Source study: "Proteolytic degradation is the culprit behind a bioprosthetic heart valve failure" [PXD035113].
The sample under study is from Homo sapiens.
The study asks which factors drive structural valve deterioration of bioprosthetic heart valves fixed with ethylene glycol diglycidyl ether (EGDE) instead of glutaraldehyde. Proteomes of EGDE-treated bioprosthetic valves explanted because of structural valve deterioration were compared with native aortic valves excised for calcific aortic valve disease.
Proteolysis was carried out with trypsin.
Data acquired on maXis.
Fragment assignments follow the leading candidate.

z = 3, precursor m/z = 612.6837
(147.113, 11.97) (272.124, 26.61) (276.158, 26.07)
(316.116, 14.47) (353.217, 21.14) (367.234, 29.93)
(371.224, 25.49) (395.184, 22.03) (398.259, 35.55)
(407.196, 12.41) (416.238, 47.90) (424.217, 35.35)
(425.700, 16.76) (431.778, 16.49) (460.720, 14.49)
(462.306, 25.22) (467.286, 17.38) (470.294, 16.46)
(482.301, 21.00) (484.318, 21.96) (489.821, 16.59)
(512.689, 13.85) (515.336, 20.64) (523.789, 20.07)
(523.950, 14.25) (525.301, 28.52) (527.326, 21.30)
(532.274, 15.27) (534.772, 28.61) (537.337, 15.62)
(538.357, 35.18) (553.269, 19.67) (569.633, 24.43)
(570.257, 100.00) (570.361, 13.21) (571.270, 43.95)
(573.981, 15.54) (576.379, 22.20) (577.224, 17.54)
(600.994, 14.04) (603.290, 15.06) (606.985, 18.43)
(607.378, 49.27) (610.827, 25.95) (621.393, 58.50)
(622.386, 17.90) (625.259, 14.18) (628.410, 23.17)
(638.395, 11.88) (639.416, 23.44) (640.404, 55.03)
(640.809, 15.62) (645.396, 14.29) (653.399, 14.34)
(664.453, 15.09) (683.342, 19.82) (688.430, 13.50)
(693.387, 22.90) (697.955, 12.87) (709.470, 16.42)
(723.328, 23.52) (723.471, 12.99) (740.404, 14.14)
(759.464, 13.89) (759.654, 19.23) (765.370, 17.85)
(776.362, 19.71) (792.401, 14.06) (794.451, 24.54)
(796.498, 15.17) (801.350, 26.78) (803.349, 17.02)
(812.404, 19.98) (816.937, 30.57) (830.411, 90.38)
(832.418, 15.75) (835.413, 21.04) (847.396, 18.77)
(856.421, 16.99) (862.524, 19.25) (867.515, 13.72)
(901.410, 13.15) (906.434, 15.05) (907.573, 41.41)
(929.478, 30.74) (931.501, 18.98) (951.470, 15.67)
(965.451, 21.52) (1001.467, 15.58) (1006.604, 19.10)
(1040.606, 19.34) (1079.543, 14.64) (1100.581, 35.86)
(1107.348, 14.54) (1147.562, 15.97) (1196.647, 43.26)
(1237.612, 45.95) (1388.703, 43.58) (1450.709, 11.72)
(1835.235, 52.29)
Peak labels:
y1	147.113
y2	276.158
int PGLV	367.234
a3	371.224
y3	407.196
b4	527.326
y4	570.257
b5-H2O	622.386
b5	640.404
y5	683.342
y6-H2O	812.404
y6	830.411
b8	907.573
y7	929.478
y10	1196.647
ID: (+57.02)-VLEKLPGLVFLYMEK (toss-up); VLEK(+57.02)LPGLVFLYMEK (long shot)
The site of the modification is ambiguous.
Neutral mass: 1835.029 Da